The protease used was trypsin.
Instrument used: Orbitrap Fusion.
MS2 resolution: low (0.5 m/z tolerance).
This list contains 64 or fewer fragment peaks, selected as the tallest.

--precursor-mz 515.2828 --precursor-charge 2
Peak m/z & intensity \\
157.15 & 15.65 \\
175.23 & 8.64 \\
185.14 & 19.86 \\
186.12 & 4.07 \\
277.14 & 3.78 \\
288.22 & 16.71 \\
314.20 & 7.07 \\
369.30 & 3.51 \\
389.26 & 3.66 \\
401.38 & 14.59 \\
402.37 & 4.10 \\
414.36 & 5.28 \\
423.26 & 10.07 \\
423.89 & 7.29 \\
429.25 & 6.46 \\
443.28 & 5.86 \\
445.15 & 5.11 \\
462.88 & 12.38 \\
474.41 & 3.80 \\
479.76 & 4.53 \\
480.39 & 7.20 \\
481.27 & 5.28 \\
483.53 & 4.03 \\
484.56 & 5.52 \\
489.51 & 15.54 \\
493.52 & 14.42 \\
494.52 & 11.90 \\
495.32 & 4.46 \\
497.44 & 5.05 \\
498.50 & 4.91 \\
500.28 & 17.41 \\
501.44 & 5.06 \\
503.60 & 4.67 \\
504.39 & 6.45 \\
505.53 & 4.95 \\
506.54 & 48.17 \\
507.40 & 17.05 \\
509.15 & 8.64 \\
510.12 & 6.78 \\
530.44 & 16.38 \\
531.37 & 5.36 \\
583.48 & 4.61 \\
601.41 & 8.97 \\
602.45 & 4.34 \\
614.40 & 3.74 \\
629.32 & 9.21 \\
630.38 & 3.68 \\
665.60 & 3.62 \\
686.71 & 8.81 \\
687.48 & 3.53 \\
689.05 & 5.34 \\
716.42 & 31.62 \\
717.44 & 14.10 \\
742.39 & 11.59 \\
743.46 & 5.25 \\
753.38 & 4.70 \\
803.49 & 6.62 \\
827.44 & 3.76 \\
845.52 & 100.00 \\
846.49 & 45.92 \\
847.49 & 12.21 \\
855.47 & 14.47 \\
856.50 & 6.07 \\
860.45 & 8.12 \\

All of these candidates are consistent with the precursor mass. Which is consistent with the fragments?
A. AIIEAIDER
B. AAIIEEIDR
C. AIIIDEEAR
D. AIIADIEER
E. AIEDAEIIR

Selected: E, AIEDAEIIR. Matching the b and y ions to the spectrum gives 7 for A, 5 for B, 7 for C, 8 for D and 16 for E.

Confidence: 99%
What each peak is: a2 or y1-H2O at 157.15 | y1 at 175.23 | b2 at 185.14 | y2 at 288.22 | b3 at 314.20 | y3 at 401.38 | y3 M+1 at 402.37 | y7^2 at 423.26 | b4 at 429.25 | y8^2 at 479.76 | b5 at 500.28 | b5 M+1 at 501.44 | precursor-H2O^2 at 506.54 | y4 at 530.44 | y4 M+1 at 531.37 | y5-H2O at 583.48 | y5 at 601.41 | y5 M+1 at 602.45 | b6 at 629.32 | b6 M+1 at 630.38 | y6 at 716.42 | y6 M+1 at 717.44 | b7 at 742.39 | b7 M+1 at 743.46 | y7 at 845.52 | y7 M+1 at 846.49 | b8 at 855.47 | b8 M+1 at 856.50